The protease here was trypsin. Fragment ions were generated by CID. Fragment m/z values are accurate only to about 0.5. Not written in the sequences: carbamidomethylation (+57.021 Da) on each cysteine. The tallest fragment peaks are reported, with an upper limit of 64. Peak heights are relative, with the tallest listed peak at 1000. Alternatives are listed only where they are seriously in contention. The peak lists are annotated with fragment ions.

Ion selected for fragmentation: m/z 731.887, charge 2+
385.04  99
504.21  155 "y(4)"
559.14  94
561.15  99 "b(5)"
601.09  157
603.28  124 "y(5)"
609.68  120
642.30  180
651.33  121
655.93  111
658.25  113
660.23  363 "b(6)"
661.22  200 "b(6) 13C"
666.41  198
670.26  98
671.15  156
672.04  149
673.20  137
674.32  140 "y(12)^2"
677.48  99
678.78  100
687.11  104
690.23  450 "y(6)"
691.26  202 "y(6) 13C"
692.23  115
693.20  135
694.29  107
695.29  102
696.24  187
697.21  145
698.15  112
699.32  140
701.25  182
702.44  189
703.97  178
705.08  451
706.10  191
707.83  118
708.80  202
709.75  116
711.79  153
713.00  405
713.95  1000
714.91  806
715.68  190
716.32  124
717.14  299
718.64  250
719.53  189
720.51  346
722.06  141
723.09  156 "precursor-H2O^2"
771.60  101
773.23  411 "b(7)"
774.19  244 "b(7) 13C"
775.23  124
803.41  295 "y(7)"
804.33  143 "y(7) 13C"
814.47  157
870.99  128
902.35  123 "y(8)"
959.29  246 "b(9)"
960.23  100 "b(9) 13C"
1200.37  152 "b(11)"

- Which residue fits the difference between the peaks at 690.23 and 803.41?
  It works out to 113.18, which fits leucine or isoleucine (L/I) (residue mass 113.08).

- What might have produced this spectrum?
  1. DKDAMVLSVLQML, probability 99%

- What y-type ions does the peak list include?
  y4, y5, y6, y7, y8 and y12.

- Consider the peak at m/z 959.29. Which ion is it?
  You are looking at b(9) at m/z 959.29, which corresponds to the first 9 residues (DKDAMVLSV), charge 1+.

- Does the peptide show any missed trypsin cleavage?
  Uncut after K2; total 1.

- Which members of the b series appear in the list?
  b5, b6, b7, b9 and b11.